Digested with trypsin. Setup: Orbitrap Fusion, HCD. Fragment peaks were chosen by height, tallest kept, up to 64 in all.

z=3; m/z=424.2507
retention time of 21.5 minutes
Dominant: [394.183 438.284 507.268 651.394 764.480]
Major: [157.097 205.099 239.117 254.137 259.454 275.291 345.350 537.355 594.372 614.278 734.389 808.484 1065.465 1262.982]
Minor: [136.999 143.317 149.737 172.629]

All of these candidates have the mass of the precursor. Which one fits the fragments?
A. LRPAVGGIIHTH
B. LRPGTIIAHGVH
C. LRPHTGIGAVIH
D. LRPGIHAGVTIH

A, namely LRPAVGGIIHTH.

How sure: secure, 99%
Ions assigned: 157.097 internal-VG, 239.117 y2-H2O, 254.137 y4++, 394.183 y3, 438.284 b4, 507.268 y4, 537.355 b5, 594.372 b6, 651.394 b7, 734.389 y7, 764.480 b8